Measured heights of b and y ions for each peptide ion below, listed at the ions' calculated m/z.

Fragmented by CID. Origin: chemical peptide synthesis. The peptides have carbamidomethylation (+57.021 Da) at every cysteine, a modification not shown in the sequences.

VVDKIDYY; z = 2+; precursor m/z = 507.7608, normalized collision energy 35
(182.081) 0.144 (y1)
(199.144) 0.216 (b2)
(278.179) 0.001 (b5 2+)
(314.171) 0.023 (b3)
(335.692) 0.001 (b6 2+)
(345.145) 0.099 (y2)
(408.692) 0.009 (y6 2+)
(417.224) 0.029 (b7 2+)
(442.266) 0.028 (b4)
(458.227) 0.011 (y7 2+)
(460.171) 0.021 (y3)
(555.350) 0.045 (b5)
(573.255) 0.014 (y4)
(670.377) 0.110 (b6)
(701.350) 0.038 (y5)
(816.377) 1.000 (y6)
(833.440) 0.416 (b7)
(915.446) 0.066 (y7)

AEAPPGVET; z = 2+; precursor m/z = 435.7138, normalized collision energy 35
(201.087) 0.563 (b2)
(249.108) 0.279 (y2)
(272.124) 0.614 (b3)
(348.177) 0.110 (y3)
(369.177) 0.391 (b4)
(405.198) 0.350 (y4)
(466.230) 0.119 (b5)
(502.251) 0.475 (y5)
(523.251) 0.097 (b6)
(599.304) 1.000 (y6)
(622.320) 0.936 (b7)
(670.341) 0.204 (y7)
(751.362) 0.722 (b8)
(799.383) 0.004 (y8)

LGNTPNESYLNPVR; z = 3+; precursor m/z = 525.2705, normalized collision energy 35
(171.113) 0.003 (b2)
(175.119) 0.019 (y1)
(186.124) 0.035 (y3 2+)
(243.145) 0.076 (y4 2+)
(274.187) 0.020 (y2)
(285.156) 0.006 (b3)
(299.687) 0.220 (y5 2+)
(371.240) 0.698 (y3)
(381.219) 0.098 (y6 2+)
(386.203) 0.009 (b4)
(424.735) 0.072 (y7 2+)
(483.256) 0.016 (b5)
(485.283) 1.000 (y4)
(489.256) 0.030 (y8 2+)
(546.278) 0.032 (y9 2+)
(594.804) 0.065 (y10 2+)
(597.299) 0.006 (b6)
(598.367) 0.492 (y5)
(645.328) 0.003 (y11 2+)
(702.349) 0.009 (y12 2+)
(726.342) 0.007 (b7)
(730.860) 0.017 (y13 2+)
(761.430) 0.146 (y6)
(813.374) 0.009 (b8)
(848.462) 0.030 (y7)
(976.437) 0.013 (b9)
(977.505) 0.003 (y8)
(1089.521) 0.002 (b10)
(1289.648) 0.001 (y11)

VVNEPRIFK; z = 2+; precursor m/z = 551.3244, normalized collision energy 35
(199.144) 0.147 (b2)
(294.181) 0.062 (y2)
(313.187) 0.115 (b3)
(330.713) 0.043 (y5 2+)
(348.195) 0.007 (b6 2+)
(395.235) 0.019 (y6 2+)
(407.265) 0.039 (y3)
(442.230) 0.146 (b4)
(452.256) 0.874 (y7 2+)
(478.272) 0.013 (b8 2+)
(501.790) 0.550 (y8 2+)
(539.282) 0.021 (b5)
(563.366) 0.025 (y4)
(660.419) 1.000 (y5)
(695.383) 0.046 (b6)
(789.462) 0.157 (y6)
(808.468) 0.126 (b7)
(903.505) 0.913 (y7)
(955.536) 0.282 (b8)
(1002.573) 0.030 (y8)

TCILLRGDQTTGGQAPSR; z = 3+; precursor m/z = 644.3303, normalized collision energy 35
(262.086) 0.123 (b2)
(262.151) 0.123 (y2)
(279.653) 0.005 (y5 2+)
(308.164) 0.011 (y6 2+)
(336.675) 0.011 (y7 2+)
(359.204) 0.178 (y3)
(375.170) 0.081 (b3)
(379.223) 0.013 (b6 2+)
(387.199) 0.065 (y8 2+)
(430.241) 0.208 (y4)
(437.723) 0.061 (y9 2+)
(465.247) 0.039 (b8 2+)
(488.254) 0.073 (b4)
(501.752) 0.041 (y10 2+)
(529.277) 0.140 (b9 2+)
(558.299) 0.098 (y5)
(559.265) 0.050 (y11 2+)
(579.800) 0.291 (b10 2+)
(587.776) 0.067 (y12 2+)
(601.338) 0.061 (b5)
(615.321) 0.250 (y6)
(630.324) 0.268 (b11 2+)
(658.835) 0.053 (b12 2+)
(665.827) 0.167 (y13 2+)
(672.342) 0.682 (y7)
(687.346) 0.032 (b13 2+)
(722.369) 0.281 (y14 2+)
(751.375) 0.146 (b14 2+)
(757.439) 0.076 (b6)
(773.390) 0.283 (y8)
(778.911) 0.561 (y15 2+)
(786.894) 0.330 (b15 2+)
(814.460) 0.024 (b7)
(835.420) 1.000 (b16 2+)
(835.453) 1.000 (y16 2+)
(874.438) 0.106 (y9)
(878.936) 0.024 (b17 2+)
(915.468) 0.021 (y17 2+)
(929.487) 0.067 (b8)
(1002.496) 0.016 (y10)
(1057.546) 0.063 (b9)
(1158.594) 0.048 (b10)
(1174.545) 0.007 (y12)
(1259.641) 0.012 (b11)
(1316.663) 0.007 (b12)
(1373.684) 0.004 (b13)

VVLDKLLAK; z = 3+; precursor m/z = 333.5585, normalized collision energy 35
(109.579) 0.001 (y2 2+)
(147.113) 0.006 (y1)
(166.121) 0.001 (y3 2+)
(199.144) 0.117 (b2)
(218.150) 0.006 (y2)
(222.663) 0.013 (y4 2+)
(278.179) 0.003 (b5 2+)
(286.710) 0.012 (y5 2+)
(312.228) 0.003 (b3)
(344.224) 0.015 (y6 2+)
(400.766) 1.000 (y7 2+)
(427.255) 0.004 (b4)
(444.318) 0.005 (y4)
(450.300) 0.111 (y8 2+)
(555.350) 0.004 (b5)
(572.413) 0.004 (y5)
(668.434) 0.001 (b6)
(687.440) 0.002 (y6)

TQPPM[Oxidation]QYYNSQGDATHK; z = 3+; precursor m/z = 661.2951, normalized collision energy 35
(230.114) 0.069 (b2)
(284.172) 0.001 (y2)
(314.656) 0.001 (y6 2+)
(327.166) 0.001 (b3)
(378.685) 0.001 (y7 2+)
(385.219) 0.001 (y3)
(422.201) 0.002 (y8 2+)
(424.219) 0.001 (b4)
(456.257) 0.003 (y4)
(479.223) 0.002 (y9 2+)
(571.254) 0.002 (b5)
(571.283) 0.002 (y5)
(628.305) 0.010 (y6)
(699.313) 0.001 (b6)
(756.363) 0.001 (y7)
(779.833) 0.002 (y13 2+)
(828.360) 0.018 (y14 2+)
(843.396) 0.003 (y8)
(862.376) 0.004 (b7)
(876.886) 1.000 (y15 2+)
(918.386) 0.002 (b16 2+)
(957.438) 0.002 (y9)
(1025.440) 0.001 (b8)
(1120.502) 0.001 (y10)
(1139.483) 0.001 (b9)
(1283.565) 0.001 (y11)

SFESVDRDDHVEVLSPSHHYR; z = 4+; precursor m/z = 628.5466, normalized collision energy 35
(235.108) 0.112 (b2)
(238.124) 0.072 (y3 2+)
(266.133) 0.035 (y6 3+)
(295.144) 0.018 (y7 3+)
(306.654) 0.075 (y4 2+)
(338.182) 0.054 (y2)
(350.170) 0.056 (y5 2+)
(364.150) 0.043 (b3)
(365.861) 0.019 (y9 3+)
(398.696) 0.186 (y6 2+)
(408.876) 0.034 (y10 3+)
(411.193) 0.021 (b7 2+)
(429.858) 0.036 (b11 3+)
(442.212) 0.207 (y7 2+)
(451.182) 0.025 (b4)
(475.241) 0.302 (y3)
(487.585) 0.160 (y12 3+)
(525.927) 0.859 (y13 3+)
(526.220) 0.859 (b9 2+)
(548.288) 0.096 (y9 2+)
(550.251) 0.119 (b5)
(564.269) 0.119 (y14 3+)
(572.601) 0.153 (b15 3+)
(594.749) 0.713 (b10 2+)
(612.810) 0.626 (y10 2+)
(616.303) 0.864 (y15 3+)
(633.962) 0.037 (b17 3+)
(644.284) 0.366 (b11 2+)
(654.645) 0.222 (y16 3+)
(662.344) 0.427 (y11 2+)
(665.278) 0.055 (b6)
(679.648) 0.053 (b18 3+)
(687.668) 0.166 (y17 3+)
(699.332) 0.127 (y5)
(708.805) 0.274 (b12 2+)
(725.335) 0.165 (b19 3+)
(730.873) 0.096 (y12 2+)
(758.339) 0.292 (b13 2+)
(759.693) 1.000 (y19 3+)
(779.689) 0.151 (b20 3+)
(788.387) 0.037 (y13 2+)
(796.385) 0.383 (y6)
(808.716) 0.107 (y20 3+)
(814.881) 0.154 (b14 2+)
(821.379) 0.096 (b7)
(845.900) 0.037 (y14 2+)
(858.397) 0.163 (b15 2+)
(883.417) 0.122 (y7)
(936.406) 0.347 (b8)
(950.440) 0.100 (b17 2+)
(981.464) 0.026 (y16 2+)
(996.501) 0.096 (y8)
(1018.969) 0.016 (b18 2+)
(1051.433) 0.155 (b9)
(1087.499) 0.012 (b19 2+)
(1095.569) 0.010 (y9)
(1188.492) 0.030 (b10)
(1224.612) 0.031 (y10)
(1287.560) 0.011 (b11)

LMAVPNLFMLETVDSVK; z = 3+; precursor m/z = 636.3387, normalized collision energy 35
(245.132) 0.141 (b2)
(246.181) 0.032 (y2)
(274.158) 0.006 (y5 2+)
(316.169) 0.098 (b3)
(324.682) 0.009 (y6 2+)
(333.213) 0.022 (y3)
(389.203) 0.032 (y7 2+)
(415.237) 0.188 (b4)
(445.745) 0.040 (y8 2+)
(448.240) 0.091 (y4)
(511.265) 0.053 (y9 2+)
(512.290) 0.020 (b5)
(547.309) 0.100 (y5)
(584.800) 0.077 (y10 2+)
(626.333) 0.064 (b6)
(641.342) 0.005 (y11 2+)
(648.356) 0.087 (y6)
(698.363) 0.014 (y12 2+)
(739.417) 0.162 (b7)
(746.889) 0.520 (y13 2+)
(777.399) 0.132 (y7)
(796.424) 0.123 (y14 2+)
(831.942) 1.000 (y15 2+)
(886.486) 0.092 (b8)
(890.483) 0.099 (y8)
(897.462) 0.110 (y16 2+)
(1017.526) 0.085 (b9)
(1021.523) 0.053 (y9)
(1130.610) 0.005 (b10)
(1168.592) 0.011 (y10)
(1259.653) 0.007 (b11)
(1360.700) 0.004 (b12)
(1459.769) 0.002 (b13)
(1492.772) 0.002 (y13)

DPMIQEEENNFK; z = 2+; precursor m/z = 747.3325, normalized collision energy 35
(213.087) 0.004 (b2)
(294.181) 0.036 (y2)
(344.127) 0.323 (b3)
(408.224) 0.048 (y3)
(455.201) 0.006 (y7 2+)
(457.212) 0.337 (b4)
(519.230) 0.026 (y8 2+)
(522.267) 0.114 (y4)
(575.772) 0.024 (y9 2+)
(585.270) 0.162 (b5)
(641.293) 0.109 (y10 2+)
(651.310) 0.137 (y5)
(689.819) 0.132 (y11 2+)
(714.313) 0.164 (b6)
(780.352) 0.213 (y6)
(843.355) 0.099 (b7)
(909.395) 0.425 (y7)
(972.398) 0.103 (b8)
(1037.453) 1.000 (y8)
(1086.441) 0.050 (b9)
(1150.537) 0.276 (y9)
(1200.484) 0.056 (b10)
(1281.578) 0.049 (y10)
(1347.552) 0.048 (b11)

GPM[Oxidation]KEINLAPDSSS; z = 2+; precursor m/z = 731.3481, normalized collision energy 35
(280.114) 0.008 (y3)
(302.117) 0.004 (b3)
(395.141) 0.005 (y4)
(430.212) 0.015 (b4)
(450.236) 0.003 (b8 2+)
(485.755) 0.011 (b9 2+)
(492.194) 0.813 (y5)
(534.281) 0.004 (b10 2+)
(559.254) 0.019 (b5)
(563.231) 0.581 (y6)
(591.795) 0.024 (b11 2+)
(635.311) 0.040 (b12 2+)
(654.311) 0.017 (y12 2+)
(672.339) 0.156 (b6)
(676.315) 0.056 (y7)
(678.827) 0.084 (b13 2+)
(702.837) 0.010 (y13 2+)
(786.381) 0.069 (b7)
(790.358) 0.098 (y8)
(899.466) 0.602 (b8)
(903.442) 0.023 (y9)
(970.503) 1.000 (b9)
(1032.484) 0.010 (y10)
(1067.555) 0.004 (b10)
(1160.579) 0.015 (y11)
(1182.582) 0.025 (b11)
(1269.614) 0.005 (b12)
(1307.615) 0.003 (y12)
(1356.646) 0.001 (b13)

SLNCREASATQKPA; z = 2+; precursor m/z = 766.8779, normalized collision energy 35
(315.166) 0.070 (b3)
(315.203) 0.070 (y3)
(387.211) 0.010 (y8 2+)
(416.193) 0.008 (b7 2+)
(443.261) 0.019 (y4)
(451.733) 0.013 (y9 2+)
(459.709) 0.022 (b8 2+)
(475.197) 0.014 (b4)
(495.227) 0.039 (b9 2+)
(544.309) 0.055 (y5)
(545.751) 0.081 (b10 2+)
(609.780) 0.134 (b11 2+)
(609.798) 0.134 (y11 2+)
(615.346) 0.041 (y6)
(631.298) 0.065 (b5)
(666.820) 0.079 (y12 2+)
(673.828) 0.182 (b12 2+)
(702.378) 0.086 (y7)
(722.354) 0.362 (b13 2+)
(723.362) 0.048 (y13 2+)
(760.341) 0.054 (b6)
(773.415) 0.010 (y8)
(831.378) 0.325 (b7)
(902.458) 0.023 (y9)
(918.410) 0.236 (b8)
(989.447) 0.510 (b9)
(1058.559) 0.009 (y10)
(1090.495) 0.375 (b10)
(1218.553) 1.000 (b11)
(1218.590) 1.000 (y11)
(1332.632) 0.003 (y12)
(1346.648) 0.292 (b12)